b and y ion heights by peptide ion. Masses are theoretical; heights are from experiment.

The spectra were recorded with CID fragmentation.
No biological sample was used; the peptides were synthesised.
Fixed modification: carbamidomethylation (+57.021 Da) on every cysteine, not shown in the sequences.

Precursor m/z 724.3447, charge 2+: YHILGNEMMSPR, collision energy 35
272.172 46 y(2)
301.130 562 b(2)
359.204 107 y(3)
414.206 655 b(7)^2
414.214 655 b(3)
461.199 1 y(8)^2
490.244 66 y(4)
517.742 1 y(9)^2
527.298 230 b(4)
545.246 1 b(9)^2
574.284 12 y(10)^2
584.319 68 b(5)
588.762 2 b(10)^2
621.285 105 y(5)
642.813 210 y(11)^2
698.362 65 b(6)
750.327 64 y(6)
827.405 81 b(7)
864.370 141 y(7)
921.392 855 y(8)
958.445 61 b(8)
1034.476 999 y(9)
1089.486 182 b(9)
1147.560 930 y(10)
1176.518 85 b(10)
1273.570 4 b(11)
1284.619 2 y(11)

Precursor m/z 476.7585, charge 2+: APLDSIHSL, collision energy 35
169.097 77 b(2)
219.134 72 y(2)
235.142 1 y(4)^2
282.181 53 b(3)
336.172 2 y(6)^2
356.193 60 y(3)
367.695 74 b(7)^2
392.714 88 y(7)^2
397.208 111 b(4)
411.211 234 b(8)^2
441.240 999 y(8)^2
469.277 17 y(4)
484.240 12 b(5)
556.309 134 y(5)
597.324 21 b(6)
671.336 279 y(6)
734.383 100 b(7)
784.420 300 y(7)
821.415 18 b(8)
881.473 18 y(8)

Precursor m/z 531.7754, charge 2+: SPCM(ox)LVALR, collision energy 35
175.119 151 y(1)
185.092 52 b(2)
286.200 10 y(5)^2
288.203 177 y(2)
345.123 62 b(3)
359.240 802 y(3)
439.733 968 y(7)^2
458.309 423 y(4)
488.259 999 y(8)^2
492.158 127 b(4)
571.393 325 y(5)
605.242 157 b(5)
704.311 329 b(6)
718.428 298 y(6)
775.348 89 b(7)
878.459 430 y(7)
888.432 192 b(8)
975.511 12 y(8)

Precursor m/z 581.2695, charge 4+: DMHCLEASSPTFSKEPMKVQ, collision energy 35
246.145 12 y(2)
247.075 5 b(2)
253.144 3 y(4)^2
287.162 2 y(7)^3
301.670 48 y(5)^2
316.172 13 y(8)^3
329.128 12 b(5)^2
365.195 3 y(9)^3
366.191 8 y(6)^2
374.240 10 y(3)
384.134 13 b(3)
393.649 170 b(6)^2
429.168 153 b(7)^2
430.239 30 y(7)^2
431.229 378 y(11)^3
460.239 87 y(12)^3
472.684 70 b(8)^2
473.755 50 y(8)^2
489.250 52 y(13)^3
505.280 13 y(4)
512.929 29 y(14)^3
516.200 264 b(9)^2
531.234 16 b(14)^3
547.289 37 y(9)^2
564.726 72 b(10)^2
574.248 12 b(15)^3
593.638 13 y(16)^3
597.813 50 y(10)^2
602.333 87 y(5)
615.250 18 b(11)^2
646.339 999 y(11)^2
650.279 16 b(17)^3
657.248 65 b(5)
688.784 44 b(12)^2
689.855 214 y(12)^2
692.668 56 y(18)^3
692.978 56 b(18)^3
726.001 113 b(19)^3
731.376 27 y(6)
732.300 31 b(13)^2
733.371 287 y(13)^2
736.348 16 y(19)^3
768.890 287 y(14)^2
786.291 91 b(6)
796.348 24 b(14)^2
833.411 40 y(15)^2
857.328 51 b(7)
859.471 13 y(7)
860.869 17 b(15)^2
889.953 2 y(16)^2
909.395 4 b(16)^2
944.360 27 b(8)
946.503 8 y(8)
974.916 2 b(17)^2
1031.392 32 b(9)
1038.498 1 y(18)^2
1038.963 1 b(18)^2
1088.497 1 b(19)^2
1093.571 1 y(9)
1128.445 1 b(10)
1194.619 1 y(10)
1291.672 1 y(11)

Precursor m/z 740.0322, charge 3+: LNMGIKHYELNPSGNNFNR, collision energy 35
218.619 5 y(3)^2
228.134 26 b(2)
289.162 17 y(2)
329.191 3 b(6)^2
332.662 8 y(5)^2
359.175 31 b(3)
361.172 4 y(6)^2
416.196 21 b(4)
436.230 48 y(3)
453.215 390 y(8)^2
479.252 34 b(8)^2
510.236 67 y(9)^2
529.280 33 b(5)
543.774 143 b(9)^2
550.273 43 y(4)
600.316 353 b(10)^2
631.300 50 y(11)^2
657.337 993 b(11)^2
657.375 993 b(6)
664.316 208 y(5)
705.864 203 b(12)^2
712.831 187 y(12)^2
721.338 413 y(6)
749.380 48 b(13)^2
777.890 45 b(14)^2
781.361 49 y(13)^2
794.434 47 b(7)
808.370 200 y(7)
834.912 58 b(15)^2
845.408 126 y(14)^2
891.933 74 b(16)^2
901.950 61 y(15)^2
905.422 999 y(8)
930.461 94 y(16)^2
957.497 66 b(8)
995.981 78 y(17)^2
1019.465 156 y(9)
1022.489 37 b(18)^2
1053.003 29 y(18)^2
1086.540 75 b(9)
1132.549 66 y(10)
1199.624 57 b(10)
1261.592 14 y(11)
1313.667 133 b(11)
1497.752 1 b(13)
1561.714 1 y(13)

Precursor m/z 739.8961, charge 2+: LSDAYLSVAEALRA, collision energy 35
246.156 55 y(2)
316.150 19 b(3)
359.240 46 y(3)
365.216 1 y(7)^2
387.187 27 b(4)
430.277 72 y(4)
465.274 7 y(9)^2
550.251 66 b(5)
559.320 97 y(5)
582.325 36 y(11)^2
630.357 283 y(6)
663.335 127 b(6)
683.354 85 y(13)^2
695.372 999 b(13)^2
729.425 47 y(7)
750.367 8 b(7)
816.457 218 y(8)
849.435 57 b(8)
920.472 52 b(9)
929.541 152 y(9)
1049.515 43 b(10)
1092.605 71 y(10)
1120.552 31 b(11)
1163.642 18 y(11)
1233.636 79 b(12)
1278.669 19 y(12)

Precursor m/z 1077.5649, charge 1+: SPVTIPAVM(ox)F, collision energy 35
313.122 19 y(2)
385.208 5 b(4)
412.190 31 y(3)
483.227 4 y(4)
498.292 38 b(5)
580.280 999 y(5)
595.345 2 b(6)
666.382 19 b(7)
693.364 44 y(6)
765.451 110 b(8)
794.412 29 y(7)
893.480 10 y(8)
912.486 65 b(9)
990.533 1 y(9)

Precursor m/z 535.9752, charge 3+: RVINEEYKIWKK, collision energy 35
185.134 13 b(3)^2
231.147 5 y(3)^2
242.156 119 b(4)^2
256.177 23 b(2)
275.208 56 y(2)
287.689 14 y(4)^2
351.737 26 y(5)^2
369.261 94 b(3)
371.198 29 b(6)^2
433.268 563 y(6)^2
461.287 151 y(3)
483.304 127 b(4)
497.790 140 y(7)^2
516.777 82 b(8)^2
562.311 3 y(8)^2
573.319 230 b(9)^2
574.371 299 y(4)
612.346 313 b(5)
619.332 12 y(9)^2
666.359 434 b(10)^2
675.874 58 y(10)^2
702.466 162 y(5)
725.409 19 y(11)^2
730.406 999 b(11)^2
741.389 546 b(6)
865.529 66 y(6)
904.452 230 b(7)
994.572 19 y(7)
1032.547 72 b(8)
1123.615 6 y(8)
1145.631 154 b(9)
1331.711 19 b(10)
1350.742 4 y(10)

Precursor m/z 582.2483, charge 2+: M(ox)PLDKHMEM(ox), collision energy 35
166.053 92 y(1)
245.095 121 b(2)
282.101 3 y(4)^2
295.096 120 y(2)
346.149 48 y(5)^2
358.180 131 b(3)
369.684 25 b(6)^2
403.662 24 y(6)^2
426.136 208 y(3)
435.204 99 b(7)^2
460.204 416 y(7)^2
473.206 164 b(4)
499.725 999 b(8)^2
508.731 417 y(8)^2
563.195 292 y(4)
601.301 46 b(5)
691.290 245 y(5)
738.360 61 b(6)
806.317 439 y(6)
869.401 340 b(7)
919.401 182 y(7)
998.443 438 b(8)
1016.454 96 y(8)

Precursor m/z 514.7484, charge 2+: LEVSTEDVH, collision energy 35
156.077 10 y(1)
243.134 480 b(2)
255.145 43 y(2)
342.202 155 b(3)
344.151 4 y(6)^2
370.172 24 y(3)
393.685 43 y(7)^2
429.234 44 b(4)
458.206 13 y(8)^2
499.215 69 y(4)
530.282 11 b(5)
600.262 102 y(5)
659.325 12 b(6)
687.294 447 y(6)
774.352 66 b(7)
786.363 999 y(7)
873.420 12 b(8)
915.405 31 y(8)

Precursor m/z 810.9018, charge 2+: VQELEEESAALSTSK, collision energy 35
228.134 16 b(2)
234.145 40 y(2)
335.193 416 y(3)
339.195 14 y(7)^2
357.177 222 b(3)
422.225 647 y(4)
447.232 4 y(9)^2
470.261 227 b(4)
511.754 24 y(10)^2
535.309 753 y(5)
576.275 16 y(11)^2
599.304 257 b(5)
606.346 789 y(6)
677.383 532 y(7)
697.338 143 y(13)^2
728.346 331 b(6)
761.368 206 y(14)^2
764.415 803 y(8)
857.389 288 b(7)
893.457 707 y(9)
944.421 157 b(8)
1015.458 313 b(9)
1022.500 999 y(10)
1086.495 463 b(10)
1151.543 921 y(11)
1199.579 494 b(11)
1264.627 518 y(12)
1286.611 421 b(12)
1387.659 148 b(13)
1393.669 895 y(13)
1474.691 15 b(14)